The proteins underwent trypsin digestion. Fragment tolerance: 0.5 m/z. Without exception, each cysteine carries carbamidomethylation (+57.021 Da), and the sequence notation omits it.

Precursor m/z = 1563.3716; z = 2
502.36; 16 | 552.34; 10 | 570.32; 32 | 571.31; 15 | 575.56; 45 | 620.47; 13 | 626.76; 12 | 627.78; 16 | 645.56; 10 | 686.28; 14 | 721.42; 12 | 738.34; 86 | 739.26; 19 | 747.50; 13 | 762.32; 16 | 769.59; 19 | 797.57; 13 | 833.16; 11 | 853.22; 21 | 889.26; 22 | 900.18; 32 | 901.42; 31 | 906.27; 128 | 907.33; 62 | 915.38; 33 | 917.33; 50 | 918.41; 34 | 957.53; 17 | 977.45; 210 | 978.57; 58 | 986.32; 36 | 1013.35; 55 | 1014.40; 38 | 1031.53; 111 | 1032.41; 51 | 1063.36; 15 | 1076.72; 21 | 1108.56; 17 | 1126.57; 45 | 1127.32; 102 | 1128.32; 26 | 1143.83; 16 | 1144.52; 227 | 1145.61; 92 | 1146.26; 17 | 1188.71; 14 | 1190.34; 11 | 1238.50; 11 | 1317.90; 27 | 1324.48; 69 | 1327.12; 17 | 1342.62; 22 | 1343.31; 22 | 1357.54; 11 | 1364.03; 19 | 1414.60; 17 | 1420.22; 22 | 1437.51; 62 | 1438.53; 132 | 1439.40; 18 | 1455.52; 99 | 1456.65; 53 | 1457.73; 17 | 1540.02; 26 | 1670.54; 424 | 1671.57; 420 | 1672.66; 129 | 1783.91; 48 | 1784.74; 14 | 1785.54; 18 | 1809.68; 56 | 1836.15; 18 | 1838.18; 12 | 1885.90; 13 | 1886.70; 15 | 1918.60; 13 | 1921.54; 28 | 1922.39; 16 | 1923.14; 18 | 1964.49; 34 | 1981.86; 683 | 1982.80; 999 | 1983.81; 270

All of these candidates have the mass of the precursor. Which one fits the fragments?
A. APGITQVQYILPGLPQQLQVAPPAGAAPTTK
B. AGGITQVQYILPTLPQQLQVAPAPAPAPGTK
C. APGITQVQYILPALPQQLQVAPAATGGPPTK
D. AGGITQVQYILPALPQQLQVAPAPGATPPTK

Pick B, AGGITQVQYILPTLPQQLQVAPAPAPAPGTK. Series b and y, matched ions: 2 for A, 18 for B, 1 for C and 9 for D.

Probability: 99%
Matched peaks:
570.32,y6
571.31,y6 13C
738.34,y8 or b8-NH3
889.26,y10-NH3
900.18,b9-H2O
906.27,y10
907.33,y10 13C
977.45,y11
978.57,y11 13C
1013.35,b10-H2O
1031.53,b10
1032.41,b10 13C
1076.72,y12
1126.57,b11-H2O
1127.32,b11-NH3
1128.32,b11-NH3 13C
1144.52,b11
1145.61,b11 13C
1317.90,y14
1324.48,b13-H2O
1342.62,b13
1437.51,b14-H2O
1438.53,b14-NH3
1439.40,b14-NH3 13C
1455.52,b14
1456.65,b14 13C
1670.54,y17
1671.57,y17 13C
1783.91,y18
1784.74,y18 13C
1981.86,y20